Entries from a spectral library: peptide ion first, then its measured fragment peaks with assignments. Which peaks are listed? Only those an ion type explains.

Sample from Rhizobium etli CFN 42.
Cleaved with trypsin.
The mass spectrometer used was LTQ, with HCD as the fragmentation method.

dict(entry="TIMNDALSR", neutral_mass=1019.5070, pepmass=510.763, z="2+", mass_to_charge=np.array([175.120, 187.145, 197.129, 215.140, 246.092, 262.152, 361.120, 375.237, 403.695, 432.157, 446.274, 561.301, 658.315, 675.345, 788.373, 789.358, 806.386, 919.470]), h=np.array([11, 85, 1, 20, 2, 3, 2, 7, 1, 1, 11, 9, 2, 29, 1, 4, 100, 1]), annotation=["y1+", "a2+", "b2-H2O+", "b2+", "int MN", "y2+", "int MND", "y3+", "y7++", "int MNDA", "y4+", "y5+", "y6-NH3+", "y6+", "y7-H2O+", "y7-NH3+", "y7+", "y8+"])
Reliability: confident

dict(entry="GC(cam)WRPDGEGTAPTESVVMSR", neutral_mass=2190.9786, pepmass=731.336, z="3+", mass_to_charge=np.array([159.077, 159.092, 171.114, 175.120, 181.097, 199.108, 213.087, 218.060, 230.114, 262.152, 310.141, 328.151, 393.192, 492.261, 494.252, 503.257, 538.776, 549.727, 558.730, 560.242, 585.244, 591.332, 594.250, 678.362, 772.322, 807.406, 908.454, 930.392, 958.385, 987.498, 987.972, 988.487, 1005.507, 1015.409, 1076.545, 1077.545, 1088.456, 1098.440, 1116.456, 1159.496, 1169.482, 1187.493]), h=np.array([3, 5, 5, 10, 3, 8, 3, 3, 4, 5, 5, 3, 8, 19, 4, 36, 5, 10, 7, 7, 6, 8, 5, 25, 10, 25, 28, 3, 10, 10, 4, 7, 100, 7, 7, 7, 3, 9, 12, 21, 7, 44]), annotation=["int GT", "Imm-W", "int PT-CO", "y1+", "int PT-H2O", "int PT", "int PD", "b2+", "int GTA", "y2+", "int PTE-H2O", "int PTE", "y3+", "y4+", "y9-H2O++", "y9++", "y10++", "b10-H2O++", "b10++", "b4+", "b11-H2O++", "y5+", "b11++", "y6+", "b6+", "y7+", "y8+", "a8+", "b8+", "y9-H2O+", "y18++", "y9-NH3+", "y9+", "b9+", "y10+", "y10+ isotope", "a10+", "b10-H2O+", "b10+", "a11+", "b11-H2O+", "b11+"])
Reliability: confident